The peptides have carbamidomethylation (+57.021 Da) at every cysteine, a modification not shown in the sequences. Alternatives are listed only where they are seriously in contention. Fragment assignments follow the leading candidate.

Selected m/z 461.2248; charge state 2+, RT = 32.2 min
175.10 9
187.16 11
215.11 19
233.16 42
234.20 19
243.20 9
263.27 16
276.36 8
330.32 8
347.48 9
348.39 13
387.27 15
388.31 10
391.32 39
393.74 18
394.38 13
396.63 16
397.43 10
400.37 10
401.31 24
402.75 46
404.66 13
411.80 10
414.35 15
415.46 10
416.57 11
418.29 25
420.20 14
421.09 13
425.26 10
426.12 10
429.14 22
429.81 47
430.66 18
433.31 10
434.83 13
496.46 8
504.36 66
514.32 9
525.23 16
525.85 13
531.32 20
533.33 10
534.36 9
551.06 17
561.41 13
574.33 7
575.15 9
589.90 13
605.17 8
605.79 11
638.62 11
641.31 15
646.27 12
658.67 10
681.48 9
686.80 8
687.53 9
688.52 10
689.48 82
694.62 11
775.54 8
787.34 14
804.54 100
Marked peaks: y2 233.16, y4 418.29, y5 531.32, b2 276.36, b3 391.32, b4 504.36, b5 561.41, b6 689.48, b7 804.54, b7^2 402.75, y5-NH3 514.32
Shortlist: {"KFDLGQDV": "99%"}
Modifications: none
Mass error: -27.4 ppm
Cleavages seen: 6 of 7
Peptide ends: one end was not made by the enzyme

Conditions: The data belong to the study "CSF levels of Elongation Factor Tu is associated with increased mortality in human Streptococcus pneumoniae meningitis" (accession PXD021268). Sample species: Homo sapiens. Conditions of this sample: material: cerebrospinal fluid; clinical group: pneumococcal meningitis; time: hospital admission, before antibiotics. Digestion of the proteins employed trypsin. The instrument in this experiment was LTQ Orbitrap; ions were fragmented by CID. MS2 resolution: low (0.5 m/z tolerance).